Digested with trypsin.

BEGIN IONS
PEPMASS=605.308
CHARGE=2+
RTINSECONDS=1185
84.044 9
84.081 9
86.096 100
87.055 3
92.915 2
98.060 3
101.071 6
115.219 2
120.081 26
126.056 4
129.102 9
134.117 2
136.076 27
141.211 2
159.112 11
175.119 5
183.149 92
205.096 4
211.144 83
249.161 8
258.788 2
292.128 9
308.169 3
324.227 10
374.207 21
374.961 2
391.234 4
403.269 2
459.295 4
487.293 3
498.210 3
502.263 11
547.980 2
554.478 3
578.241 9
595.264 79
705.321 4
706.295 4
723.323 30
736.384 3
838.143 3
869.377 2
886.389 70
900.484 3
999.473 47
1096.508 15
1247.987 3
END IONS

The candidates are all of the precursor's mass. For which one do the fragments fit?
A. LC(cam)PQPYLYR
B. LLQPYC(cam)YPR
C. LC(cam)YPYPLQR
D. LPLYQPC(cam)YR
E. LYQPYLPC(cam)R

Option D.

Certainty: high
Ions assigned: [(86.096, "Imm-L/I"), (183.149, "a2"), (211.144, "b2"), (595.264, "y4"), (886.389, "y6"), (999.473, "y7"), (723.323, "y5"), (136.076, "Imm-Y"), (374.207, "PLY internal"), (1096.508, "y8"), (502.263, "PLYQ internal"), (324.227, "b3"), (84.044, "Imm-Q-NH3"), (292.128, "YQ internal"), (578.241, "y4-NH3"), (101.071, "Imm-Q"), (175.119, "y1"), (459.295, "a4"), (706.295, "y5-NH3"), (498.210, "y3"), (487.293, "b4")]